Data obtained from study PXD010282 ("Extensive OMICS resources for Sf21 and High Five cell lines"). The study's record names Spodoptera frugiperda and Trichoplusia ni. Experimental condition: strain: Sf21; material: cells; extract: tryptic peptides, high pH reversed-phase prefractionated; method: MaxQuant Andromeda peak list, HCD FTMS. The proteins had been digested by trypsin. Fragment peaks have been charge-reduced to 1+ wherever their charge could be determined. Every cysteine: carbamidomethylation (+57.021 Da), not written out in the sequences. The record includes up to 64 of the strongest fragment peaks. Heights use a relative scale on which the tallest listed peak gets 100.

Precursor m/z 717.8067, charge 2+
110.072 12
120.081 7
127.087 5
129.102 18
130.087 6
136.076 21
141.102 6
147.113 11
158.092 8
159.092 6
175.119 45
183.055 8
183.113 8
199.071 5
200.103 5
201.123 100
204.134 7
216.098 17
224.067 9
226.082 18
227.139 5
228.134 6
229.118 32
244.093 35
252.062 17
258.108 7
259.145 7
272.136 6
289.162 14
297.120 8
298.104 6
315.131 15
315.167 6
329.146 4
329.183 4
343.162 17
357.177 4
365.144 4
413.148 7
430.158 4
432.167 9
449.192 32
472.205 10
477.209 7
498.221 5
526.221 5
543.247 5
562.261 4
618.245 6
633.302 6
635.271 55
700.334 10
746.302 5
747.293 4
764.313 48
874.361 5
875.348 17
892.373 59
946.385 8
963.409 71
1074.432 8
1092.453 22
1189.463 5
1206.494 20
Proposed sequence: DLNEAQEWCNR
Estimated probability: 0.99
Alternatives: -
Modifications: only the fixed ones
Chemical formula: C58H87N19O22S
Precursor mass error: -0.4 ppm
Bond coverage: 9 of 10
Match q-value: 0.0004
Measured neutral mass: 1433.599 Da
Residues the ladder does not order: D1-L2
Marked peaks: [(175.12, "y1 +R"), (289.16, "y2 +N"), (449.19, "y3 +C"), (635.27, "y4 +W"), (764.31, "y5 +E"), (892.37, "y6 +Q"), (963.41, "y7 +A"), (1092.45, "y8 +E"), (1206.49, "y9 +N"), (229.12, "b2 +DL"), (343.16, "b3 +N"), (472.21, "b4 +E"), (158.09, "y1-17"), (272.14, "y2-17"), (432.17, "y3-17"), (618.25, "y4-17"), (746.30, "y5-18"), (747.29, "y5-17"), (874.36, "y6-18"), (875.35, "y6-17"), (946.39, "y7-17"), (1074.43, "y8-18"), (1189.46, "y9-17"), (201.12, "a2"), (315.17, "a3"), (200.10, "int AQ"), (216.10, "int NE-28"), (226.08, "int NE-18"), (228.13, "int LN"), (244.09, "int NE"), (258.11, "int QE"), (297.12, "int NEA-18"), (315.13, "int NEA"), (329.15, "int EAQ"), (357.18, "int LNE"), (159.09, "imm(W)")]